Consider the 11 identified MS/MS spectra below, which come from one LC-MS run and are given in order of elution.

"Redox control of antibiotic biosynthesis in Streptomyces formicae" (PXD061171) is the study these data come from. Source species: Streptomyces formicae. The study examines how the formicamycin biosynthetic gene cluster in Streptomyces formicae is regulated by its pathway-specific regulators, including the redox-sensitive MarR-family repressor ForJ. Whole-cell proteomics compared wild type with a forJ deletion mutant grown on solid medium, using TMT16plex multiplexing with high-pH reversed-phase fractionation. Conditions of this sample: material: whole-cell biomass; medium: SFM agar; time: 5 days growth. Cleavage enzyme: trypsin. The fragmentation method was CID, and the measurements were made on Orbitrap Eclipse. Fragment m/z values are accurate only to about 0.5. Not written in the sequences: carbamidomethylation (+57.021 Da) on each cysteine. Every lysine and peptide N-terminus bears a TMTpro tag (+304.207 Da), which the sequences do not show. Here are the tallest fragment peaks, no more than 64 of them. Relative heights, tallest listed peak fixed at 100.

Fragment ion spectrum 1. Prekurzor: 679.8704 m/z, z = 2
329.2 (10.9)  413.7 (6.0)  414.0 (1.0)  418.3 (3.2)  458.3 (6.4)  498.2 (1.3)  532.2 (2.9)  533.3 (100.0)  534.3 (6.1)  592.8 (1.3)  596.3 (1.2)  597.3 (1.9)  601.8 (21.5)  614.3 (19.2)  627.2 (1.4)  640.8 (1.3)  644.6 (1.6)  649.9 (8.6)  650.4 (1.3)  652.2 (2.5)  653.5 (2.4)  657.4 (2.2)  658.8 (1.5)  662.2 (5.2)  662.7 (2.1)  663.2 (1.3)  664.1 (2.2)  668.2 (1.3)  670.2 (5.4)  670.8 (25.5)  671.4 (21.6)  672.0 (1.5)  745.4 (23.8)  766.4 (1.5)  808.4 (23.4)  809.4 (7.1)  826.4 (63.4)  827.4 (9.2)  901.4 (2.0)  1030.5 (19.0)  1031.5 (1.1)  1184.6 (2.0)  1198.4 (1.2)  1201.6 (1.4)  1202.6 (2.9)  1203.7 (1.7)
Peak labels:
m/z 533.3: b(2)
m/z 826.4: y(7)
m/z 670.8: precursor-18^2
m/z 745.4: b(4)
m/z 808.4: y(7)-18
m/z 614.3: y(5)
m/z 1030.5: b(6)
m/z 329.2: y(3)
m/z 827.4: y(7) M+1
m/z 458.3: y(4)
m/z 534.3: b(2) M+1
m/z 413.7: y(7)^2
m/z 418.3: b(1)
m/z 1184.6: b(8)
m/z 901.4: b(5)
m/z 1031.5: b(6) M+1
Sequence: LDPDREPGR, probability 99%
PTMs: only the fixed ones; Chemical formula: C51[13C]7H96N16[15N]2O19; Calculated monoisotopic mass: 1357.7275 Da; Precursor mass error: -0.9 ppm; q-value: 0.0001; Measured neutral mass: 1357.726 Da

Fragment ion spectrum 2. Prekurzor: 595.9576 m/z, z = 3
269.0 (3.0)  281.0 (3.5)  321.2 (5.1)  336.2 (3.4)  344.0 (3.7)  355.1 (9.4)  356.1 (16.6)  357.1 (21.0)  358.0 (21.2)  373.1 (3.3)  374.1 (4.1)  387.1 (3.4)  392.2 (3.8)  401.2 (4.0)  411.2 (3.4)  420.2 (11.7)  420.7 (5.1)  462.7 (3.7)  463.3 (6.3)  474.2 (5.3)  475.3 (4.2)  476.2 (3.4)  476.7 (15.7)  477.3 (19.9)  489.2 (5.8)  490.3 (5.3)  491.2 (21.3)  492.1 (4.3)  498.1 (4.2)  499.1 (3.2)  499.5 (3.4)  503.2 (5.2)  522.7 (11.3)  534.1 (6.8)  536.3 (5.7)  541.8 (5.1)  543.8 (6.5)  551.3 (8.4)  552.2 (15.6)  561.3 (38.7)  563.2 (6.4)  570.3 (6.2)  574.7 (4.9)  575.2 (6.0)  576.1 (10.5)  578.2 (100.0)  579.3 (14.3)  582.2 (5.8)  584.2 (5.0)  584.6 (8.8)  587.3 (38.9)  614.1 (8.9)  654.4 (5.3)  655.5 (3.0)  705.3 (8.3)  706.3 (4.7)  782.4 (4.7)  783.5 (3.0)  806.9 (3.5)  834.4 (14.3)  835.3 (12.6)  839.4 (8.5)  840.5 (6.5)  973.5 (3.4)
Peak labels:
m/z 491.2: b(2)
m/z 476.7: b(6)^2
m/z 834.4: y(7)
m/z 420.2: b(1)
m/z 839.4: b(5)
m/z 705.3: y(6)
m/z 463.3: a(2)
m/z 654.4: b(3)
m/z 706.3: y(6) M+1
m/z 782.4: b(4)
m/z 492.1: b(2) M+1
m/z 783.5: b(4) M+1
m/z 655.5: b(3) M+1
Sequence: DAYQGIEDNSDVR, probability 90%
PTMs: only the fixed ones; Chemical formula: C68[13C]7H117N19[15N]2O29; Calculated monoisotopic mass: 1784.8502 Da; Precursor mass error: +0.5 ppm; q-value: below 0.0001; Measured neutral mass: 1784.851 Da

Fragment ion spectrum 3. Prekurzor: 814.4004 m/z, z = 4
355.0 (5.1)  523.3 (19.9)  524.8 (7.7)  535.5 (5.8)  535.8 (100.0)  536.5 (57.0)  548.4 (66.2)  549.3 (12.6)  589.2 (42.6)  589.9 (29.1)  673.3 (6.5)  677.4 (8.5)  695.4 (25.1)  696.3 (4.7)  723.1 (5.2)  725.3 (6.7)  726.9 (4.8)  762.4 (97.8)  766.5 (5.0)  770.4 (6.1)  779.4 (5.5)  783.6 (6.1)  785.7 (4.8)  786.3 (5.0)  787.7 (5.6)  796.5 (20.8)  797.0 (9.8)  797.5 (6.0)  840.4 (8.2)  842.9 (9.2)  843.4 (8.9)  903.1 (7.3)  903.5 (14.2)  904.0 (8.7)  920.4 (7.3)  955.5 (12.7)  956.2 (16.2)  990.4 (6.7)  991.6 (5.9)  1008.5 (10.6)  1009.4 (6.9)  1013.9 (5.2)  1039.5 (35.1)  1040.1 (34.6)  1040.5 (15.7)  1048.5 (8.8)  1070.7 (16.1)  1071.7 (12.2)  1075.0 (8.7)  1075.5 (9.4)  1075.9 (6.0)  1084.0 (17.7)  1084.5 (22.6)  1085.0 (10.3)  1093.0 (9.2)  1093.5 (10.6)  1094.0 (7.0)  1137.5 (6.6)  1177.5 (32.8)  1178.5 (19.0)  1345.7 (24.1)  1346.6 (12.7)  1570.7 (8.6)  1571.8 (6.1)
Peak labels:
m/z 535.8: y(7)^2
m/z 548.4: y(2)
m/z 589.2: b(7)^2
m/z 1039.5: y(17)^2
m/z 1177.5: b(7)
m/z 695.4: b(3)
m/z 1345.7: b(9)
m/z 1178.5: b(7) M+1
m/z 1084.0: b(17)-18^2
m/z 1070.7: y(7)
m/z 903.5: b(5)-17
m/z 1346.6: b(9) M+1
m/z 955.5: y(15)^2
m/z 549.3: y(2) M+1
m/z 1071.7: y(7) M+1
m/z 1093.5: b(17)^2
m/z 842.9: y(13)^2
m/z 1048.5: b(6)
m/z 1570.7: b(11)
m/z 677.4: y(3)
m/z 524.8: b(6)^2
m/z 920.4: b(5)
m/z 673.3: b(9)^2
m/z 1571.8: b(11) M+1
m/z 696.3: b(3) M+1
Sequence: DDCPQQEPAPQPEADTTPPQAEPK, probability 90%
PTMs: only the fixed ones; Chemical formula: C126[13C]14H218N32[15N]4O50S; Calculated monoisotopic mass: 3253.5694 Da; Precursor mass error: +0.9 ppm; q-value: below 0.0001; Measured neutral mass: 3253.572 Da

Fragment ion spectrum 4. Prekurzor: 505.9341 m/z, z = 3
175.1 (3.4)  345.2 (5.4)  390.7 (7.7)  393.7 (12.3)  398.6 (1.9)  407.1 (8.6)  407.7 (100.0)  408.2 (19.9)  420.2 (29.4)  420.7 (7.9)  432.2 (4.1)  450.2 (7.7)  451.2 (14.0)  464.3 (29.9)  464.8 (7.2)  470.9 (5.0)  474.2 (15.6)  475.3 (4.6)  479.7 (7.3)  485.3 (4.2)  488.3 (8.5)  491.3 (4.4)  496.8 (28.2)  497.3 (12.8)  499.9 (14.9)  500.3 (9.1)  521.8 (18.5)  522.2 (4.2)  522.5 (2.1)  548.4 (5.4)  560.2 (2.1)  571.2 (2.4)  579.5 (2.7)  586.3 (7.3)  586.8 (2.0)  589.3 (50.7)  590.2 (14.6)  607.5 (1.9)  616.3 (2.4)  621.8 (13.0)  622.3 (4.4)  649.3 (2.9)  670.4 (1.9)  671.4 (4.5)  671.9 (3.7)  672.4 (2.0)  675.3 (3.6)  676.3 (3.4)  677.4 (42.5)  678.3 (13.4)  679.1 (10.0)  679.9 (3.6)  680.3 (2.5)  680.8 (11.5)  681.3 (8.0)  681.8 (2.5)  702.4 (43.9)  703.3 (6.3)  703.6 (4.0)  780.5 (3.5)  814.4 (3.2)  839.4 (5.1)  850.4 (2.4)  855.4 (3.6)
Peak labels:
m/z 407.7: b(4)^2
m/z 589.3: y(5)
m/z 702.4: y(6)
m/z 677.4: b(3)
m/z 464.3: b(5)^2
m/z 420.2: y(7)^2
m/z 521.8: b(6)^2
m/z 474.2: y(4)
m/z 590.2: y(5) M+1
m/z 678.3: b(3) M+1
m/z 621.8: b(8)^2
m/z 500.3: precursor-18^3
m/z 586.3: b(7)^2
m/z 703.3: y(6) M+1
m/z 345.2: y(3)
m/z 548.4: b(2)
m/z 839.4: y(7)
m/z 475.3: y(4) M+1
m/z 671.4: b(9)^2
m/z 175.1: y(1)
m/z 814.4: b(4)
m/z 649.3: a(3)
Sequence: GWEHLDEAVR, probability 99%
PTMs: only the fixed ones; Chemical formula: C61[13C]7H103N17[15N]2O20; Calculated monoisotopic mass: 1514.7802 Da; Precursor mass error: +0.2 ppm; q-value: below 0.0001; Measured neutral mass: 1514.780 Da

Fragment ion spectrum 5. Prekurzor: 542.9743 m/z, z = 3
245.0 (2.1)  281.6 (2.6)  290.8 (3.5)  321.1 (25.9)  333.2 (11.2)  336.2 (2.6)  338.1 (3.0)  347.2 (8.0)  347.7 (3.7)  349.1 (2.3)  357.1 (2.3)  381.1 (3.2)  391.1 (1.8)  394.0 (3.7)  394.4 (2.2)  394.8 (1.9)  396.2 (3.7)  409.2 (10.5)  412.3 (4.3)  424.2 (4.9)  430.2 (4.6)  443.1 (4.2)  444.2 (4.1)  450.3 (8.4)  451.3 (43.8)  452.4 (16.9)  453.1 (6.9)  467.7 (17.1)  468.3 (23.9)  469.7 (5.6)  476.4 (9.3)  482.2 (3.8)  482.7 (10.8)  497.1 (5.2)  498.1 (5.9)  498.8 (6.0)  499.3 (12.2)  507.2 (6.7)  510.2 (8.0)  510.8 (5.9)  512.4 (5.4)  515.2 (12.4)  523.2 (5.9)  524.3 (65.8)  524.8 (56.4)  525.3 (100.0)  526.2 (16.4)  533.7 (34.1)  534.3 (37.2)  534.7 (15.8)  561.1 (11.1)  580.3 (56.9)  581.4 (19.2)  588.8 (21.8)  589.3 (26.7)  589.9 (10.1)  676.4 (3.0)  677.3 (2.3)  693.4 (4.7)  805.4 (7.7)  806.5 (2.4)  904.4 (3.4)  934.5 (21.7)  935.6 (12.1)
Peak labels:
m/z 524.3: b(6)^2
m/z 580.3: y(2)
m/z 451.3: y(1)
m/z 934.5: b(5)
m/z 581.4: y(2) M+1
m/z 452.4: y(1) M+1
m/z 515.2: b(6)-18^2
m/z 935.6: b(5) M+1
m/z 476.4: y(5)^2
m/z 805.4: b(4)
m/z 693.4: y(3)
m/z 676.4: b(3)
m/z 806.5: b(4) M+1
Sequence: EELEEIEK, probability 95%
PTMs: only the fixed ones; Chemical formula: C59[13C]14H121N11[15N]4O25; Calculated monoisotopic mass: 1625.9009 Da; Precursor mass error: +0.1 ppm; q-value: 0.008; Measured neutral mass: 1625.901 Da

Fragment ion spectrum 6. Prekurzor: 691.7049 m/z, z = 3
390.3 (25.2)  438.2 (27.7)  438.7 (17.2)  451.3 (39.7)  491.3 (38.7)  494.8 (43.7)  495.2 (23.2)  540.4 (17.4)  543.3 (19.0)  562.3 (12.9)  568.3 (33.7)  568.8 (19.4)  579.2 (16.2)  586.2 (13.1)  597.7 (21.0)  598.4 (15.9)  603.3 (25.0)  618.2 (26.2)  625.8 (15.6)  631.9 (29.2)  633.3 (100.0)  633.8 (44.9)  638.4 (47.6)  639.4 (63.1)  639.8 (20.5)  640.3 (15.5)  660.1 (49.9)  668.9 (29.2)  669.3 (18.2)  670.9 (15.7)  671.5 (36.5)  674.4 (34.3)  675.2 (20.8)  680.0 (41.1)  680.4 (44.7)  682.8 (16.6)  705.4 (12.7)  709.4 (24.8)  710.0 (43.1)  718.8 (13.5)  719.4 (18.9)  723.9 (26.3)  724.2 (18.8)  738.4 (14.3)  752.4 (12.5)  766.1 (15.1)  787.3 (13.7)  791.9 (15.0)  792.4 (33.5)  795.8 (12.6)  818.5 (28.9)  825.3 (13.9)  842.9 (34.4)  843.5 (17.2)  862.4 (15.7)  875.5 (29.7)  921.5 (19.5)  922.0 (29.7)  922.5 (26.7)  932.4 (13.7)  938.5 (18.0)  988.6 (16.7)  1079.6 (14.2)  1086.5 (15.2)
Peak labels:
m/z 660.1: b(12)-18^2
m/z 638.4: y(6)
m/z 494.8: b(9)^2
m/z 491.3: y(5)
m/z 842.9: b(15)^2
m/z 568.3: b(10)^2
m/z 875.5: b(8)
m/z 668.9: b(12)^2
m/z 818.5: b(7)
m/z 390.3: y(4)
m/z 603.3: b(4)
m/z 921.5: b(17)^2 or y(9)-17
m/z 543.3: y(10)^2
m/z 719.4: y(7)-18
m/z 938.5: y(9)
m/z 988.6: b(9)
m/z 791.9: b(14)^2
m/z 718.8: b(13)^2
Sequence: GAGITGGGLFNSVFTGTGR, probability 90%
PTMs: only the fixed ones; Chemical formula: C85[13C]7H146N24[15N]2O28; Calculated monoisotopic mass: 2072.0975 Da; Precursor mass error: -2.3 ppm; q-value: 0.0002; Measured neutral mass: 2072.093 Da

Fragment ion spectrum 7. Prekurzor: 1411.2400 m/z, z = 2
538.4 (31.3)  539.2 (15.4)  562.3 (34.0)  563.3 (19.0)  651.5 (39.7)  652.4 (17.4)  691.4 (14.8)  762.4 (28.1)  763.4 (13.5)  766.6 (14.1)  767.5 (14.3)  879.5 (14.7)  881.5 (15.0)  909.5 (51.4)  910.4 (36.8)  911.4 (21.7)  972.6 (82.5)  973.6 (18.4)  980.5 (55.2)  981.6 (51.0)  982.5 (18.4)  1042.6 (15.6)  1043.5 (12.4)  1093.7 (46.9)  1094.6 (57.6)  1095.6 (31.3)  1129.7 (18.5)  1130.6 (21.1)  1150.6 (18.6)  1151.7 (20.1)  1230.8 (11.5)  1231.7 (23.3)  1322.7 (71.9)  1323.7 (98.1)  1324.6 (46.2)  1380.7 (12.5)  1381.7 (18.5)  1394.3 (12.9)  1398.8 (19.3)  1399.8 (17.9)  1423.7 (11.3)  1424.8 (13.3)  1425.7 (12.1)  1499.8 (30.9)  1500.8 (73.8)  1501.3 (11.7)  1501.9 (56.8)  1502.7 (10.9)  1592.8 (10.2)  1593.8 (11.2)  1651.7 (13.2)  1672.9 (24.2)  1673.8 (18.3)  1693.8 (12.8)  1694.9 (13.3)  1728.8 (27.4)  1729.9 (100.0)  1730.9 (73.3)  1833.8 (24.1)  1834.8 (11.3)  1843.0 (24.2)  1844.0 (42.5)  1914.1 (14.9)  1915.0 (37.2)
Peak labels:
m/z 1322.7: b(11)
m/z 980.5: b(7)
m/z 909.5: b(6)
m/z 1093.7: b(8)
m/z 651.5: y(3)
m/z 910.4: b(6) M+1
m/z 562.3: b(3)
m/z 538.4: y(2)
m/z 1499.8: y(11)
m/z 762.4: b(5)
m/z 1728.8: y(14)
m/z 1130.6: y(19)^2
m/z 1398.8: y(10)
m/z 1150.6: b(9)
m/z 1381.7: y(10)-17
m/z 1129.7: y(7)
m/z 1399.8: y(10) M+1
m/z 652.4: y(3) M+1
m/z 1042.6: y(6)
m/z 881.5: a(6)
m/z 691.4: b(4)
m/z 879.5: y(5)
m/z 766.6: y(4)
m/z 763.4: b(5) M+1
m/z 1043.5: y(6) M+1
m/z 1230.8: y(8)
m/z 1423.7: b(12)
Sequence: AADEAFALGGDTPATSYLDISK, probability 99%
PTMs: only the fixed ones; Chemical formula: C113[13C]14H199N25[15N]4O42; Calculated monoisotopic mass: 2820.4679 Da; Precursor mass error: -0.9 ppm; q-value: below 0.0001; Measured neutral mass: 2820.465 Da

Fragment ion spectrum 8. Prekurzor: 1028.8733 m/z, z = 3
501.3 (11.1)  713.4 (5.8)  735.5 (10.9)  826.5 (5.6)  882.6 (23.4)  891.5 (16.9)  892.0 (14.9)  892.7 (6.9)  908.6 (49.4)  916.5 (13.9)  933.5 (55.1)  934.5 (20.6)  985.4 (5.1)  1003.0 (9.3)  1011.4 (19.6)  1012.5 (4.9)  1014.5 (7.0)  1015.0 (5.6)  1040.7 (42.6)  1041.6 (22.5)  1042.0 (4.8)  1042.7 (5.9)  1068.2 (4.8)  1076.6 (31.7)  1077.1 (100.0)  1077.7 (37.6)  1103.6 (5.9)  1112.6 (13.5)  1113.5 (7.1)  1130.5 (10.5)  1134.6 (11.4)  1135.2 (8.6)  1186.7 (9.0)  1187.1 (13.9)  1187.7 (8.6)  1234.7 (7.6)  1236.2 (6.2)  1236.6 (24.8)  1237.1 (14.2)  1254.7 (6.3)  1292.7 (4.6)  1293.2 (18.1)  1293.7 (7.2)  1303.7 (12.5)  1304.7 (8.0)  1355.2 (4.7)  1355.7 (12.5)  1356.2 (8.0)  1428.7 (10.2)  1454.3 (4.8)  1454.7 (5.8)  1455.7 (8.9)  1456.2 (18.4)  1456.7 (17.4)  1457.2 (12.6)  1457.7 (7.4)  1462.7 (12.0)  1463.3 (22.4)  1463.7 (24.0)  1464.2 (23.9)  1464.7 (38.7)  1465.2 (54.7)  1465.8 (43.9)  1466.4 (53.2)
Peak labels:
m/z 1077.1: y(19)^2
m/z 933.5: b(6)
m/z 1040.7: y(9)
m/z 882.6: y(15)-18^2
m/z 1041.6: y(9) M+1
m/z 934.5: b(6) M+1
m/z 1456.2: b(24)^2
m/z 891.5: y(15)^2
m/z 1303.7: b(10)
m/z 501.3: y(4)
m/z 1130.5: b(18)^2
m/z 1186.7: b(19)^2
m/z 1304.7: b(10) M+1
m/z 1254.7: y(11)
m/z 1236.2: b(20)^2
m/z 1103.6: b(8)
m/z 713.4: y(6)
m/z 826.5: y(7)
m/z 1355.2: y(24)^2
m/z 1292.7: b(21)^2
Sequence: ANQAEDGIAELREEVDTLIVIPNDR, probability 90%
PTMs: only the fixed ones; Chemical formula: C125[13C]7H219N35[15N]2O47; Calculated monoisotopic mass: 3083.6060 Da; Precursor mass error: -2.6 ppm; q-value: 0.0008; Measured neutral mass: 3083.598 Da

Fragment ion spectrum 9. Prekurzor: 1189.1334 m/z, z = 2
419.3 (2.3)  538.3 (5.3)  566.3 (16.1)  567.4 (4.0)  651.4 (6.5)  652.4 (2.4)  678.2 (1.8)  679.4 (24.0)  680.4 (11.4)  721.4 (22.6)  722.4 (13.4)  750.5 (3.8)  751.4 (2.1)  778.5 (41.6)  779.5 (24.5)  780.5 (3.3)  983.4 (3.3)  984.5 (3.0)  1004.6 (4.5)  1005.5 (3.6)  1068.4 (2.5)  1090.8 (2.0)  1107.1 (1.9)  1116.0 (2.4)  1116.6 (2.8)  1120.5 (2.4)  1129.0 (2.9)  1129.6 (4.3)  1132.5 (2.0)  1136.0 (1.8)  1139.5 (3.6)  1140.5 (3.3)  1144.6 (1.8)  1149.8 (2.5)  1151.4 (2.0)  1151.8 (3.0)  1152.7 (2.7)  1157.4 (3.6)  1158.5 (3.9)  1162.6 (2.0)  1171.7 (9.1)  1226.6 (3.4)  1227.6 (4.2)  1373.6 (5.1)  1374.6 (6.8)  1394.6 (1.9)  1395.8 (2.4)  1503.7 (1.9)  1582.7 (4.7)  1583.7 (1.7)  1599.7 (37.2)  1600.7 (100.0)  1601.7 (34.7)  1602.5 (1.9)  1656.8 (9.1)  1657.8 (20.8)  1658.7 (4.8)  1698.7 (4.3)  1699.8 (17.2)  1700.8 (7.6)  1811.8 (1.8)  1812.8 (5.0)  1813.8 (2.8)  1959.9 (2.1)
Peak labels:
m/z 778.5: b(5)
m/z 1599.7: y(15)
m/z 779.5: b(5) M+1
m/z 679.4: b(4)
m/z 721.4: y(7)
m/z 566.3: b(3)
m/z 722.4: y(7) M+1
m/z 680.4: b(4) M+1
m/z 1656.8: b(13)
m/z 651.4: a(4)
m/z 538.3: a(3)
m/z 1373.6: y(13)
m/z 1582.7: y(15)-17
m/z 1004.6: b(7)
m/z 1698.7: y(16)
m/z 567.4: b(3) M+1
m/z 750.5: a(5)
m/z 1005.5: b(7) M+1
m/z 1139.5: y(11)
m/z 1226.6: y(12)
m/z 983.4: y(9)
m/z 1151.8: b(8)
m/z 1152.7: b(8) M+1
m/z 419.3: b(2)
m/z 1583.7: y(15)-17 M+1
Sequence: GGFIVPEFSGVFDGTAAFVR, probability 99%
PTMs: only the fixed ones; Chemical formula: C106[13C]7H166N24[15N]2O30; Calculated monoisotopic mass: 2376.2439 Da; Precursor mass error: +3.5 ppm; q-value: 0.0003; Measured neutral mass: 2376.252 Da

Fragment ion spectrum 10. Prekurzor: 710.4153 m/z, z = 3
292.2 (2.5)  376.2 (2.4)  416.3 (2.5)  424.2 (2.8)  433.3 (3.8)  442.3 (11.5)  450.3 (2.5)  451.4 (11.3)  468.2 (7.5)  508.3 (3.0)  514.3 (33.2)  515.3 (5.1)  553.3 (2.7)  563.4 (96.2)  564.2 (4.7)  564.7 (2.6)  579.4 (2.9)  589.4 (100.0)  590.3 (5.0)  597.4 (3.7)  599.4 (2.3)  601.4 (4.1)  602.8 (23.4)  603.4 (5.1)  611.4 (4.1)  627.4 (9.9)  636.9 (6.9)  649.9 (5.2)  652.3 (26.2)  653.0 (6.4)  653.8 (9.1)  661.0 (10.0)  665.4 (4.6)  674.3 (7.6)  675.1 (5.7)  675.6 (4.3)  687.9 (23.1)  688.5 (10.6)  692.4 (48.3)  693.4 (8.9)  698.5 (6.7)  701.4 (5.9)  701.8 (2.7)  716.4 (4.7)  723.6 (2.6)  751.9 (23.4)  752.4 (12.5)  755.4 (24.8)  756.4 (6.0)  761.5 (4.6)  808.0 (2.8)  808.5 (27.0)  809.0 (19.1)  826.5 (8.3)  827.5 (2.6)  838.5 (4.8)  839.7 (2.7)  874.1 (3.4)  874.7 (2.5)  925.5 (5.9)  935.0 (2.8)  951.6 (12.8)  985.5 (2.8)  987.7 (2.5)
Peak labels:
m/z 589.4: y(12)^2
m/z 514.3: y(4)
m/z 808.5: b(14)^2 or y(8)-18
m/z 652.3: b(10)^2
m/z 755.4: y(7)
m/z 602.8: b(9)^2
m/z 751.9: b(13)^2
m/z 687.9: b(11)^2
m/z 951.6: b(6)
m/z 627.4: y(5)
m/z 826.5: y(8)
m/z 698.5: y(6)
m/z 756.4: y(7) M+1
m/z 925.5: y(9)
m/z 515.3: y(4) M+1
m/z 838.5: b(5)
m/z 716.4: b(12)^2
m/z 839.7: b(5) M+1
m/z 827.5: y(8) M+1
Sequence: GTLFDLPGVVAGALPELR, probability 99%
PTMs: only the fixed ones; Chemical formula: C92[13C]7H162N22[15N]2O27; Calculated monoisotopic mass: 2128.2217 Da; Precursor mass error: +1.1 ppm; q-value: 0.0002; Measured neutral mass: 2128.224 Da

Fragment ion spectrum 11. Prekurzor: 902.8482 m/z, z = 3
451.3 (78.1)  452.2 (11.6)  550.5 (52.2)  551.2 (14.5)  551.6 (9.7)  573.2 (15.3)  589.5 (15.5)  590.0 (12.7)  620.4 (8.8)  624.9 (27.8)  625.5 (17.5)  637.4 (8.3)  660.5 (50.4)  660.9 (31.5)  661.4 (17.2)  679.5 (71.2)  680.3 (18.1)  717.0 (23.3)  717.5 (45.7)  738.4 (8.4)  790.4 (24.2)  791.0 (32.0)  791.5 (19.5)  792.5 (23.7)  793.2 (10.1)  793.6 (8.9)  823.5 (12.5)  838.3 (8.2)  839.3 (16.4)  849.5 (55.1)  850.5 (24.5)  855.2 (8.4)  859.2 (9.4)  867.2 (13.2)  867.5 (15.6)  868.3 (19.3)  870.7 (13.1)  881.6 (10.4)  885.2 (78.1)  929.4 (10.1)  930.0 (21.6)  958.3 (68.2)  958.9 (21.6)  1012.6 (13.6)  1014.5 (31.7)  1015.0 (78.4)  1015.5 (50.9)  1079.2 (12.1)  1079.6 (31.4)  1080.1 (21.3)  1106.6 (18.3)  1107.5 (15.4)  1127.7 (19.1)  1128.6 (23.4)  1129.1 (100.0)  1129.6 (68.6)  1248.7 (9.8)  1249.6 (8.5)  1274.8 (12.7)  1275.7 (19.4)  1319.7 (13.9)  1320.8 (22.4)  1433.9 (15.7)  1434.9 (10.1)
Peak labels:
m/z 1129.1: b(19)^2
m/z 1015.0: b(17)^2
m/z 451.3: y(1)
m/z 679.5: y(3)
m/z 958.3: b(16)^2
m/z 849.5: y(5) or b(5)
m/z 550.5: y(2)
m/z 660.5: b(11)^2
m/z 624.9: b(10)^2
m/z 790.4: b(13)^2
m/z 792.5: y(4)
m/z 717.0: b(12)^2
m/z 1127.7: y(7)
m/z 1106.6: b(8)
m/z 680.3: y(3) M+1
m/z 1107.5: b(8) M+1
m/z 1319.7: b(11)
m/z 1012.6: y(6)
m/z 1079.2: b(18)^2 or y(18)-18^2
m/z 452.2: y(1) M+1
m/z 929.4: y(15)^2 or b(15)^2
m/z 1248.7: b(10)
m/z 1249.6: b(10) M+1
Sequence: NIVAFTGVAAALFDYGIEVK, probability 99%
PTMs: only the fixed ones; Chemical formula: C115[13C]14H202N24[15N]4O34; Calculated monoisotopic mass: 2705.5289 Da; Precursor mass error: -2.3 ppm; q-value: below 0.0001; Measured neutral mass: 2705.523 Da